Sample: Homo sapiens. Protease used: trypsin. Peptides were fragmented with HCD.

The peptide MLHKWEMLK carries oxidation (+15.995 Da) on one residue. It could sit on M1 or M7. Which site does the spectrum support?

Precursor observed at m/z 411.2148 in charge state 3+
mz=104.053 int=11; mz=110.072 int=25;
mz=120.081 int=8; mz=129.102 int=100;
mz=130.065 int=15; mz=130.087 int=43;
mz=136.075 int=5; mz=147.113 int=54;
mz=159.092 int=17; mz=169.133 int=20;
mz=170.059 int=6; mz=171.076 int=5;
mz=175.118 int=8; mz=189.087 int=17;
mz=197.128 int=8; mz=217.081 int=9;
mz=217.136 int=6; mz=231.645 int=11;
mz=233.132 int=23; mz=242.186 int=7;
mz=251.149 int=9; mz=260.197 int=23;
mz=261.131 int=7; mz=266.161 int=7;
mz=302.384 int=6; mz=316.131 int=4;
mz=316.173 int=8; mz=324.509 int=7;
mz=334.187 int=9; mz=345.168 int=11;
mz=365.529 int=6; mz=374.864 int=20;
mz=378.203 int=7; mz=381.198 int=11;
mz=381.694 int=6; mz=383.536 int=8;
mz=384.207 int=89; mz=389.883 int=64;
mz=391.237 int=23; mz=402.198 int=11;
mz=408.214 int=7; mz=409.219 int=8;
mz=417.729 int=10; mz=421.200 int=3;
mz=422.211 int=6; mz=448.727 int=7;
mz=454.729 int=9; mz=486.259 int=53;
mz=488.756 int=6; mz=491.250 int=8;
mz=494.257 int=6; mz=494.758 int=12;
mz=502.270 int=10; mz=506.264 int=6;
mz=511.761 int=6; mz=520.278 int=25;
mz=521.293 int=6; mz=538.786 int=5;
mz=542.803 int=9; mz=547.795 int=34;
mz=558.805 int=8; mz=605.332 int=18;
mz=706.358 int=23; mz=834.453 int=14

Site: M1. Peptide: M[+15.9949]LHKWEMLK. Looking at y3 at 391.237, y7²⁺ at 486.259 and y4 at 520.278, the match is with M1, not with M7.

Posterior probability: 0.99
Fragment assignments:
imm. M: 104.053
imm. H: 110.072
y1-H2O: 129.102
y1-NH3: 130.087
y1: 147.113
imm. W: 159.092
b2-CH4SO: 197.128
a2: 233.132
y2-H2O: 242.186
y2: 260.197
y7³⁺: 324.509
b3-CH4SO: 334.187
y5-NH3²⁺: 345.168
p-CH4SO³⁺: 389.883
y3: 391.237
y6-NH3²⁺: 409.219
y6²⁺: 417.729
b6²⁺: 421.200
y7²⁺: 486.259
y4-H2O: 502.270
y4: 520.278
y8²⁺: 542.803
y5: 706.358
y6: 834.453